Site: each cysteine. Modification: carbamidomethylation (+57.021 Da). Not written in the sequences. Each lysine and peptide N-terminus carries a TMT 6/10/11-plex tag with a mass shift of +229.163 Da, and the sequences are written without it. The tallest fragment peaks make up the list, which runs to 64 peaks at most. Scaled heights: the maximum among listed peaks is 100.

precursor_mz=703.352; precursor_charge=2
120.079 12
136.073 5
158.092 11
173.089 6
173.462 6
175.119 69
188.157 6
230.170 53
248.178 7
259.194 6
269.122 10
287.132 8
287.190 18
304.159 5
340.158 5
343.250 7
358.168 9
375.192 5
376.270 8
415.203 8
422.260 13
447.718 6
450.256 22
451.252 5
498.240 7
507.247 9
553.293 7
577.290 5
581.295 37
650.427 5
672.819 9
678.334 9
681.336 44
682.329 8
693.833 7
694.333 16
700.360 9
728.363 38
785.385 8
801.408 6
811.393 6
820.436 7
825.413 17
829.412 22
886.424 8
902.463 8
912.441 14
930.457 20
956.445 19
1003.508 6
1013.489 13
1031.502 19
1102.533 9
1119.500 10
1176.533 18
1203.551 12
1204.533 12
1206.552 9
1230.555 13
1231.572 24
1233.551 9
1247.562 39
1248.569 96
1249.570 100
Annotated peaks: y1 +R at 175.119, y2 +E at 304.159, y3 +A at 375.192, y5 +TT at 577.290, y6 +T at 678.334, y7 +F at 825.413, y8 +M at 956.445, y9 +Y at 1119.500, b1 +G at 287.190, b2 +Y at 450.256, b3 +M at 581.295, b4 +F at 728.363, b5 +T at 829.412, b6 +T at 930.457, b7 +T at 1031.502, b8 +A at 1102.533, b9 +E at 1231.572, y1-17 at 158.092, y2-17 at 287.132, y3-17 at 358.168, b5-18 at 811.393, b6-18 at 912.441, b7-18 at 1013.489, a1 at 259.194, a2 at 422.260, a3 at 553.293, a5 at 801.408, a6 at 902.463, a7 at 1003.508, p-18^2+ at 694.333, internal TA at 173.089, F immonium at 120.079, Y immonium at 136.073, cleaved tag at 230.170
What it could be:
* GYMFTTTAER	99%
Formula: C59[13C]4H97N14[15N]O19S
Calculated mass: 1404.6910 Da
Explained intensity: 52%
Cleavages seen: 9 of 9
Precursor neutral mass: 1404.689 Da

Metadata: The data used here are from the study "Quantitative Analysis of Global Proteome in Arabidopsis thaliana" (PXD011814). Taxon: Arabidopsis thaliana. Sample details: material: seedling. The enzyme used for digestion was trypsin. Acquisition: HCD on Q Exactive.